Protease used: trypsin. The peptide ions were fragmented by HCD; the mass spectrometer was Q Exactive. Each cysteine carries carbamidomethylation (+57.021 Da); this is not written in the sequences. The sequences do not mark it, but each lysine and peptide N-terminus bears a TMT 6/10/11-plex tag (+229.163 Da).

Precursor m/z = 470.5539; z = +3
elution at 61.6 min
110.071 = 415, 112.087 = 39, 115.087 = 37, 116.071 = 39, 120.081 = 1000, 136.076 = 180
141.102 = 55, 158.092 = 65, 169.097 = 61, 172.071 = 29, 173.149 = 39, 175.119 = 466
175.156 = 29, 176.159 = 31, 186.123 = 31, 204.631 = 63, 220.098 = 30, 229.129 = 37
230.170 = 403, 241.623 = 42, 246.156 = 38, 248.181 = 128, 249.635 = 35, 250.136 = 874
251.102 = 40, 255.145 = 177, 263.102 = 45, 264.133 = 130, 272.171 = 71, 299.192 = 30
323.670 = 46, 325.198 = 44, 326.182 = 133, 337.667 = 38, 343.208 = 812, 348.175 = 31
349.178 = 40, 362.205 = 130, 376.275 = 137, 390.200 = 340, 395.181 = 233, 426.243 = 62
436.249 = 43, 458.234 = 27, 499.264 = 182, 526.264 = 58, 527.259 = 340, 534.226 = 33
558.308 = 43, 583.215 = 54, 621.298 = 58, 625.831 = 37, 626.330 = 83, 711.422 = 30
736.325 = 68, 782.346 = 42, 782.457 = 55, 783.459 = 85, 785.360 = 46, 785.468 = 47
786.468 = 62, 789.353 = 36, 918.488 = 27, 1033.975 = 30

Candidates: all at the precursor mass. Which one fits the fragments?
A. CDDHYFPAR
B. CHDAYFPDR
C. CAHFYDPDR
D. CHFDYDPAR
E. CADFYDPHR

D
Matches among the b and y ions: 5 for A, 4 for B, 2 for C, 13 for D and 2 for E.

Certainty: 0.99
Assignments: 175.119 [y_1], 246.156 [y_2], 343.208 [y_3], 458.234 [y_4], 621.298 [y_5], 736.325 [y_6], 390.200 [b_1], 527.259 [b_2], 264.133 [b_2++], 337.667 [b_3++], 789.353 [b_4], 395.181 [b_4++], 534.226 [b_6++], 158.092 [y_1-NH3], 229.129 [y_2-NH3], 325.198 [y_3-H2O], 326.182 [y_3-NH3], 362.205 [a_1], 499.264 [a_2], 141.102 [int PA-CO], 169.097 [int PA], 263.102 [int FD], 110.071 [H immonium], 112.087 [R-NH3 immonium], 120.081 [F immonium], 136.076 [Y immonium], 230.170 [tag ion]